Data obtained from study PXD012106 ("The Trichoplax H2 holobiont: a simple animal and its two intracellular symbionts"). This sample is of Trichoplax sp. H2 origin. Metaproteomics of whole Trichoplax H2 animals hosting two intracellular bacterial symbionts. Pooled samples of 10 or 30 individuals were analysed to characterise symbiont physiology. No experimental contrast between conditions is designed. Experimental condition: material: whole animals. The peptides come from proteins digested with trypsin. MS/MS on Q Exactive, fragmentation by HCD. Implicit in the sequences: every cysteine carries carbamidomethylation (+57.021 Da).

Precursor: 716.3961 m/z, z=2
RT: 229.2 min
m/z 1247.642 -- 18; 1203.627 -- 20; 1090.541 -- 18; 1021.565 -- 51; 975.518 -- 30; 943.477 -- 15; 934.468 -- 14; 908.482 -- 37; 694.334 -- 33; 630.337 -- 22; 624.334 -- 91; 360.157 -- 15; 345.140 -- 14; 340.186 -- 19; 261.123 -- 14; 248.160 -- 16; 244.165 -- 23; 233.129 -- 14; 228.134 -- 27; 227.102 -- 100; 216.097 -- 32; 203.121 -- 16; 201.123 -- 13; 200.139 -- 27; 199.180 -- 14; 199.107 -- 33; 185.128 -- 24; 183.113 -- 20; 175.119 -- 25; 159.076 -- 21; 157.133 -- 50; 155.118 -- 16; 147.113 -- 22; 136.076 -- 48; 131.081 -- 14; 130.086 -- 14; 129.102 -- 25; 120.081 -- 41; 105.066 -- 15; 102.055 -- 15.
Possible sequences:
1. ALPEIGQTNLFTK [fairly confident, 90%]
Elemental formula: C65H106N16O20
Explained intensity: 38%
Backbone bonds with an ion: 5 of 12
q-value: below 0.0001
Observed mass: 1430.778 Da
Stretches of unproven order: A1-L2, P3-E4, G6-F11
Fragment matches: 102.06: immonium E | 120.08: immonium F | 129.10: y1-H2O | 130.09: y1-NH3 | 147.11: y1 | 157.13: a2 | 185.13: b2 | 248.16: y2 | 340.19: internal LPE | 624.33: y11^2 | 908.48: y8 | 1021.57: y9